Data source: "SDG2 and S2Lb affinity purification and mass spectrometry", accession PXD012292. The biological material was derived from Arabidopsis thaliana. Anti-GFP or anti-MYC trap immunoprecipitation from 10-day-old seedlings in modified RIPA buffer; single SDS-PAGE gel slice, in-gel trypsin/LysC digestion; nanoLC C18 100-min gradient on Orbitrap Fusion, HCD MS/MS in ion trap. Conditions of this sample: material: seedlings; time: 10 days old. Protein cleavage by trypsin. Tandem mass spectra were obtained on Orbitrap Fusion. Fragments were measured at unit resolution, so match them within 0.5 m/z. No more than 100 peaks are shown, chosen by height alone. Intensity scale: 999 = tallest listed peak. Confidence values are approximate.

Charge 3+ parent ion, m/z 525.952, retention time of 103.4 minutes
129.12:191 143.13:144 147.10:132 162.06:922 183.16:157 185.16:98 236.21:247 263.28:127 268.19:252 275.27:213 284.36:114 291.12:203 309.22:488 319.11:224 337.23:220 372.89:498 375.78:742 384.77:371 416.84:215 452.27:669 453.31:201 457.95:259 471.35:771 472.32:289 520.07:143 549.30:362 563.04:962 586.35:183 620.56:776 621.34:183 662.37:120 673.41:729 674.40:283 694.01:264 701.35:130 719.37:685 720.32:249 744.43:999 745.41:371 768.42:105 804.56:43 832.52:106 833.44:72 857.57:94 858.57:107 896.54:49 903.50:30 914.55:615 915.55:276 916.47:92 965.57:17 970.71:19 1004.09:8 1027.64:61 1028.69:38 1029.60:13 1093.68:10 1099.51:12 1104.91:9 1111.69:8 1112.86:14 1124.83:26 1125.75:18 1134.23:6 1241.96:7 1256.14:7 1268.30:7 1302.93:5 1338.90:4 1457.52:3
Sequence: (ac)-FFDPLGLASDPVKK (90%)
Mods: acetylation on the N-terminus
Bond coverage: 12 of 13
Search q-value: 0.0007
From protein: Chlorophyll a-b binding protein CP29.2, chloroplastic (LHCB4.2, Q9XF88)
Protein positions: 219-232
Organism: Arabidopsis thaliana
Observed mass: 1574.834 Da
Stretches of unproven order: P11-V12
Fragment matches: 129.12 is y1-H2O, 147.10 is y1, 162.06 is a1, 236.21 is y4²⁺, 275.27 is y2, 309.22 is a2, 319.11 is b2-H2O, 337.23 is b2 or y6²⁺, 372.89 is y7²⁺, 375.78 is y11³⁺, 416.84 is b7²⁺, 452.27 is b8²⁺ or b3, 457.95 is y9²⁺, 471.35 is y4, 472.32 is y4 M+1, 520.07 is p-H2O³⁺, 549.30 is b4, 563.04 is y11²⁺, 586.35 is y5, 620.56 is y12²⁺, 662.37 is b5, 673.41 is y6, 674.40 is y6 M+1, 694.01 is y13²⁺, 701.35 is b6-H2O, 719.37 is b6, 720.32 is b6 M+1, 744.43 is y7, 745.41 is y7 M+1, 832.52 is b7, 833.44 is b7 M+1, 857.57 is y8, 896.54 is y9-H2O, 903.50 is b8, 914.55 is y9, 915.55 is y9 M+1, 1027.64 is y10, 1028.69 is y10 M+1, 1124.83 is y11, 1125.75 is y11 M+1